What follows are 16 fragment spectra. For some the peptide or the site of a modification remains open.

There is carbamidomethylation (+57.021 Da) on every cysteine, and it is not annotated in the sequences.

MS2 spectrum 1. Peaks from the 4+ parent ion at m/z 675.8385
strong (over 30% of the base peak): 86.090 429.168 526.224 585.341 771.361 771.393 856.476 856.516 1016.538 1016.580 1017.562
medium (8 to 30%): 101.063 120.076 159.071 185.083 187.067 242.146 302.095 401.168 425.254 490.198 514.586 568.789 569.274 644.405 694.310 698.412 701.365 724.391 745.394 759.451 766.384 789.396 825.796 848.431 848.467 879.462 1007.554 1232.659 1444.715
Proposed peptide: DADVQFLASVLPPDTDPAFFEHLR [probable]
Formula: C124H182N30O38 | Bond coverage: 8 of 23
Ion assignments:
- 187.067: b2
- 302.095: b3
- 401.168: b4
- 425.254: y3
- 514.586: y13^3
- 701.365: y5
- 771.361: y13^2
- 848.431: y6
- 1016.538: y8

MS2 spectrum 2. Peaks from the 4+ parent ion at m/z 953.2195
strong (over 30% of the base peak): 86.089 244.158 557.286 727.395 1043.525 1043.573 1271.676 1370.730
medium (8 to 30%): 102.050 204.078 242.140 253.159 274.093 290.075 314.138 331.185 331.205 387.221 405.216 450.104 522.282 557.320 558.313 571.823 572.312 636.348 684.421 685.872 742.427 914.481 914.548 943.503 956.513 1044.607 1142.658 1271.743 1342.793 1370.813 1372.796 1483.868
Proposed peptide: IRPLGFTEEVEVILQYICECECQSEGIPESPK [uncertain]
Ion assignments:
- 314.138: internal PES
- 405.216: internal LQY
- 522.282: b9^2
- 557.286: y5
- 571.823: b10^2
- 636.348: b11^2
- 684.421: b6
- 685.872: b12^2
- 727.395: y7
- 1271.676: b11
- 1370.730: b12

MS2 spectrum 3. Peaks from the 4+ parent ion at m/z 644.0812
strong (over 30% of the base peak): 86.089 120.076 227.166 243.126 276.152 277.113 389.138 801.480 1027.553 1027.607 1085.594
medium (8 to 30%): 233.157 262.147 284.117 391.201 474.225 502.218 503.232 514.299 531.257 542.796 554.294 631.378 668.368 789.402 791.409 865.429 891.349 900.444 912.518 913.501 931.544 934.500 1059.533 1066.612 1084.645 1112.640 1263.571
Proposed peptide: SGDELQDELFELLGPEGLELIEK [probable]
Formula: C114H181N25O42 | Bond coverage: 8 of 22
Ion assignments:
- 276.152: y2
- 389.138: b4
- 474.225: a5
- 502.218: b5
- 514.299: y9^2
- 542.796: y10^2
- 631.378: y5
- 801.480: y7
- 912.518: y8-18
- 913.501: y8-17
- 1027.553: y9
- 1263.571: b11

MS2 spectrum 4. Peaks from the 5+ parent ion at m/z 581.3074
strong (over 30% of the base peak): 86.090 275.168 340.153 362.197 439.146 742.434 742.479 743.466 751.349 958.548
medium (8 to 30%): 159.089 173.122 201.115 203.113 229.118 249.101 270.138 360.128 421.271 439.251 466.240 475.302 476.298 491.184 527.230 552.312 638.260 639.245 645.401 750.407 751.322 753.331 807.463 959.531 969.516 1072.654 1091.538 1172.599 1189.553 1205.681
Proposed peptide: FMCAQLPNQVLESISIIDTPGILSGAK [probable]
Formula: C128H212N32O40S2 | Bond coverage: 7 of 26
Ion assignments:
- 275.168: y3
- 362.197: y4
- 439.146: b3
- 552.312: internal PNQVL
- 645.401: y7
- 742.434: y8
- 751.322: b6
- 1189.553: b10

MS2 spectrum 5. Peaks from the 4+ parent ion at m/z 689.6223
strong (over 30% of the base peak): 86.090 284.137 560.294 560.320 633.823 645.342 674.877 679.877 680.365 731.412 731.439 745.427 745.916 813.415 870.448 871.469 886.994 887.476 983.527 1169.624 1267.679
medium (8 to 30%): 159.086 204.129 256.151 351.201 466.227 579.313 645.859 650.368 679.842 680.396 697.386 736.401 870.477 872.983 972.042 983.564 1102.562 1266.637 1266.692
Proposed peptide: TRRPGEPPLDLGSIPWLGYALDFGK [probable]
Formula: C128H195N33O35 | Bond coverage: 10 of 24
Ion assignments:
- 284.137: internal PW
- 351.201: y3
- 466.227: y4
- 560.294: b10^2
- 579.313: y5
- 633.823: y11^2
- 645.342: b12^2
- 680.365: b13-17^2
- 697.386: b6
- 736.401: b14-18^2
- 813.415: y7
- 870.448: y8
- 972.042: b18^2
- 983.527: y9
- 1102.562: b10-17
- 1266.637: y11
- 1267.679: b23-18^2

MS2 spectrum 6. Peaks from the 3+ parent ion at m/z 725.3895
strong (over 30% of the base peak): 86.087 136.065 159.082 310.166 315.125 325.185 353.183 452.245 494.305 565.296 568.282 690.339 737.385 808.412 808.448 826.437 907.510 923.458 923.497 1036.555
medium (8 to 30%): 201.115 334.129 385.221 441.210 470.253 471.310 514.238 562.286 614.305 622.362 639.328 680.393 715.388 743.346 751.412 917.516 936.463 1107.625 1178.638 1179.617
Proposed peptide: ELGAVIDQVAAALWDQALYK [probable]
Formula: C100H156N24O30 | Bond coverage: 8 of 19
Ion assignments:
- 353.183: b4-18
- 452.245: b5-18
- 470.253: b5
- 494.305: y4
- 622.362: y5
- 737.385: y6
- 808.412: b8-18
- 826.437: b8
- 907.510: b9-18
- 923.458: y7
- 1036.555: y8
- 1178.638: y10

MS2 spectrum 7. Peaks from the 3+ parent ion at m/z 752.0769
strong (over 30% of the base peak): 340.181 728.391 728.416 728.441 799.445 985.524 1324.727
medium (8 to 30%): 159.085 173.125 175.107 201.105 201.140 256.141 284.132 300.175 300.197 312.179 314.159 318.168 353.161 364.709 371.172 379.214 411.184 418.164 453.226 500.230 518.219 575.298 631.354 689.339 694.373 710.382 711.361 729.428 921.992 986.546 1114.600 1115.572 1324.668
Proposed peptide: SLVLPWSFPLEWAPQNLTR [probable]
Formula: C108H160N26O27 | Bond coverage: 6 of 18
Ion assignments:
- 173.125: a2
- 300.197: b3
- 353.161: internal PWS-18
- 364.709: y6^2
- 371.172: internal PWS
- 631.354: y5
- 710.382: y6-18
- 728.416: y6
- 799.445: y7
- 985.524: y8
- 1324.727: y11

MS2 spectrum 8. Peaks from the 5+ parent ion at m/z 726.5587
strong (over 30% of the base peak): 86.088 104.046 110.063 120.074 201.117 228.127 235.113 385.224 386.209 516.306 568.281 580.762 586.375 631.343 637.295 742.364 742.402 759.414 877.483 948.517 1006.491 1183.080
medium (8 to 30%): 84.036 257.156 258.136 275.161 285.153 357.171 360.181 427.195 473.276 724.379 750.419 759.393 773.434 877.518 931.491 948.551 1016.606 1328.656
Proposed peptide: VQGSCEGAHPHLLLSFPYGHLSFGFMQDLQQK [uncertain]
Ion assignments:
- 257.156: a3
- 285.153: b3
- 386.209: y3-17
- 516.306: y4
- 631.343: y5
- 637.295: b12^2
- 742.364: y6-17
- 759.393: y6
- 1328.656: y11

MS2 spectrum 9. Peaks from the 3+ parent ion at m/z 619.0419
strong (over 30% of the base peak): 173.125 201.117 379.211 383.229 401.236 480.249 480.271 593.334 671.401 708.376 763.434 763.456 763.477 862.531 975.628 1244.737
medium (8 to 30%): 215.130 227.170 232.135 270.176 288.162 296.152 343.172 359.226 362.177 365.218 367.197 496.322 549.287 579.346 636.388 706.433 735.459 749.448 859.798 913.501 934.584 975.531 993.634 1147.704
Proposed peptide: MRLLLLREIVINESR [probable]
Formula: C81H147N25O22S | Bond coverage: 4 of 14
Ion assignments:
- 201.117: b3^2
- 383.229: b3-18
- 401.236: b3
- 480.271: y8^2
- 671.401: y11^2
- 862.531: y14^2

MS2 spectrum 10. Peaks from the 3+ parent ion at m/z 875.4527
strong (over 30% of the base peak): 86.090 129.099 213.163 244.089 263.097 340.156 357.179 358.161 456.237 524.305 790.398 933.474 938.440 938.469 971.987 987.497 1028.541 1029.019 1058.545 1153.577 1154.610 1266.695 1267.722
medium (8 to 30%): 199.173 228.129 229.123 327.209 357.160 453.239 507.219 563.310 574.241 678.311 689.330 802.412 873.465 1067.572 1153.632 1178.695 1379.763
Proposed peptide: VLNELIGDFDELLSKPDYSSIEK [probable]
Formula: C118H186N26O41 | Bond coverage: 10 of 22
Ion assignments:
- 213.163: b2
- 327.209: b3
- 456.237: b4
- 563.310: y5
- 938.440: y8
- 971.987: y17^2
- 1028.541: y18^2
- 1153.577: y10
- 1266.695: y11
- 1379.763: y12

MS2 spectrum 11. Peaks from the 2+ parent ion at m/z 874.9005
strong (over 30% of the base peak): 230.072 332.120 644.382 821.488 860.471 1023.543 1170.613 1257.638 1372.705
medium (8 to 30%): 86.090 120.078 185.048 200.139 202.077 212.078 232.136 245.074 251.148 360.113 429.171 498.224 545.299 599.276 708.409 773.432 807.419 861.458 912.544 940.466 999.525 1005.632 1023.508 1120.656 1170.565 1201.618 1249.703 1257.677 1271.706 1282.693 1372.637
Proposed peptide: DNFDSFYSEVAELGR [probable]
Formula: C77H109N19O28 | Bond coverage: 5 of 14
Ion assignments:
- 120.078: imm(F)
- 360.113: b3-17
- 545.299: y5
- 644.382: y6
- 1023.508: y9
- 1170.565: y10
- 1372.637: y12

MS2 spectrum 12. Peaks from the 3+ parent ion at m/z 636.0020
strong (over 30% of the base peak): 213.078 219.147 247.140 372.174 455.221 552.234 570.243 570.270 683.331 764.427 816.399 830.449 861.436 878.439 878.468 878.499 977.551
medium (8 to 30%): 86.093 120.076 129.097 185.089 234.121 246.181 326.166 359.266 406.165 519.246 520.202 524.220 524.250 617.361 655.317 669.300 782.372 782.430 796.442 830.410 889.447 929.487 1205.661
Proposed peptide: FVPDLEDIVNFEELVK [probable]
Formula: C89H136N18O28 | Bond coverage: 9 of 15
Ion assignments:
- 219.147: a2
- 246.181: y2
- 247.140: b2
- 359.266: y3
- 406.165: internal FEE
- 519.246: internal FEEL
- 570.243: internal PDLED
- 617.361: y5
- 683.331: b6-18
- 764.427: y6
- 816.399: b7
- 830.449: y14^2
- 861.436: y7-17
- 878.468: y7
- 929.487: b8
- 977.551: y8
- 1205.661: y10

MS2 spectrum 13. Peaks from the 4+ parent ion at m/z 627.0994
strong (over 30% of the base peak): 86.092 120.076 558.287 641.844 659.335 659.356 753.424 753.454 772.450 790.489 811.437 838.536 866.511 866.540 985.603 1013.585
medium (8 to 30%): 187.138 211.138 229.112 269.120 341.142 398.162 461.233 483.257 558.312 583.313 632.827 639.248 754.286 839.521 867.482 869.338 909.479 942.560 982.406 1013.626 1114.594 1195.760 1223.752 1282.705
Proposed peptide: ERPISLGIFPLPAGDGLLTPDAQK [probable]
Formula: C114H185N29O34 | Bond coverage: 10 of 23
Ion assignments:
- 269.120: b2-17
- 461.233: y4
- 558.287: y5
- 583.313: b5
- 632.827: y13-18^2
- 641.844: y13^2
- 659.335: y6
- 753.424: b7
- 811.437: y16-18^2
- 866.511: b8
- 867.482: b17^2
- 1013.585: b9
- 1114.594: y11

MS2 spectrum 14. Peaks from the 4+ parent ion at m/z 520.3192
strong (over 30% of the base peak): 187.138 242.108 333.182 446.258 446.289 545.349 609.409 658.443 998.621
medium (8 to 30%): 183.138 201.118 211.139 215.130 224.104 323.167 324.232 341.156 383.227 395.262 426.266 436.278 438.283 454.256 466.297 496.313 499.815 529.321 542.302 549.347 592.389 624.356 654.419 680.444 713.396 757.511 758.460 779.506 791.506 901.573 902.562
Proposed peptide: TLAPLLASLLSPGSVLVLSAR [probable]
Formula: C95H168N24O27 | Bond coverage: 8 of 20
Ion assignments:
- 215.130: y4-17^2
- 324.232: internal PLL
- 333.182: y3
- 383.227: b4
- 496.313: b5
- 499.815: y10^2
- 545.349: y5
- 609.409: b6
- 680.444: b7
- 757.511: y7
- 998.621: y10

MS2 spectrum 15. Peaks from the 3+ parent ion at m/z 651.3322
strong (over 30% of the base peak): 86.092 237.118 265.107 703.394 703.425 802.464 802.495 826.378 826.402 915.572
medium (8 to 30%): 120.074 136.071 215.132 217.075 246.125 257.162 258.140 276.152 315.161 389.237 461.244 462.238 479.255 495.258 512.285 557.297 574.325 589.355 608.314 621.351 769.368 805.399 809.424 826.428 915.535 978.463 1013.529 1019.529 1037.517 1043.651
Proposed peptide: GAGVNLILDCIGGSYWEK [uncertain]
Ion assignments:
- 276.152: y2
- 462.238: y3
- 495.258: b6-17
- 512.285: b6
- 826.378: y7

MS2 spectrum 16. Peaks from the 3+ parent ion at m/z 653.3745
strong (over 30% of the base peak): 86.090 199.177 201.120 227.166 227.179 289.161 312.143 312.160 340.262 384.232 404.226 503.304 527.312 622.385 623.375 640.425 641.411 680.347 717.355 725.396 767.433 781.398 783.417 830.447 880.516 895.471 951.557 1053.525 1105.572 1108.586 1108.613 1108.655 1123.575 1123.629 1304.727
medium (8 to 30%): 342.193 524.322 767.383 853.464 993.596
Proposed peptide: LLIVTNPVDILTYVAWK [probable]
Formula: C95H152N20O24 | Bond coverage: 8 of 16
Ion assignments:
- 199.177: a2
- 227.179: b2
- 312.160: internal PVD
- 340.262: b3
- 404.226: y3
- 503.304: y4
- 880.516: y7
- 993.596: y8
- 1108.613: y9
- 1304.727: y11

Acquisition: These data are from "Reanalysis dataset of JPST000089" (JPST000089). This one is from Homo sapiens. Peptides were identified with three search engines combined by a search-engine-independent score at 1% false discovery rate. Runs appear to be repeated analyses of one cell line without experimental groups. Digestion was done with trypsin. Instrument = TripleTOF 5600.